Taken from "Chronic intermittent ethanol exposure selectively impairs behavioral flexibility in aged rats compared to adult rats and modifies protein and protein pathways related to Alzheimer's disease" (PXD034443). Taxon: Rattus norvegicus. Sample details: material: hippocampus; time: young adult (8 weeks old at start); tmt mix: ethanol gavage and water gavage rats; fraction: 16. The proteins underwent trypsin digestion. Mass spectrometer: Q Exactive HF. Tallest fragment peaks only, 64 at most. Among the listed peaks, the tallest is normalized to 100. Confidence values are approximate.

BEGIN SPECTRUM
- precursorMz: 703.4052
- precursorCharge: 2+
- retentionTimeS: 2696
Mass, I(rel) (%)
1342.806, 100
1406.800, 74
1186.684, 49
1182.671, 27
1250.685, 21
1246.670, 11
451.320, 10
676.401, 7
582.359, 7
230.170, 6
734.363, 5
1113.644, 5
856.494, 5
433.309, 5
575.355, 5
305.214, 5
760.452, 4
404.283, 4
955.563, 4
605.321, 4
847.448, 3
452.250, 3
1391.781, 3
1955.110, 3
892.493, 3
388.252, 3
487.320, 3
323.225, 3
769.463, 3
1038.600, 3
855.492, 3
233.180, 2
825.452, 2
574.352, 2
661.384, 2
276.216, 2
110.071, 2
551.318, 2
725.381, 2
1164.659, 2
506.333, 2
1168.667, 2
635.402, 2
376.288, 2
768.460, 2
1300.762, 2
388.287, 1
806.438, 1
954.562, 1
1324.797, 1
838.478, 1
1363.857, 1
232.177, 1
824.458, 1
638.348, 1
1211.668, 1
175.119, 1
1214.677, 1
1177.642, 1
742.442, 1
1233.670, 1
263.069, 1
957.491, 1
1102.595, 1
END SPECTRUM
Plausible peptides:
1) [+304.2071]-M[+15.9949]VSSVMK[+304.2071] | 90%
Mods: a TMTpro tag on the N-terminus, oxidation on M1 and a TMTpro tag on K7
Formula: C48[13C]14H110N10[15N]4O17S2
Monoisotopic mass: 1404.7966 Da
Matched intensity: 12%
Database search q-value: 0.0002
Identified fragments:
* 451.320 = y1
* 582.359 = y2
* 433.309 = y1-H2O
* 305.214 = tag ion
* 760.452 = b5-CH4SO
* 452.250 = b1
* 487.320 = b2-CH4SO
* 855.492 = y5
* 574.352 = b3-CH4SO
* 661.384 = b4-CH4SO
* 551.318 = b2
* 725.381 = b4
* 768.460 = y4
* 806.438 = b5-H2O
* 954.562 = y6
* 824.458 = b5
* 638.348 = b3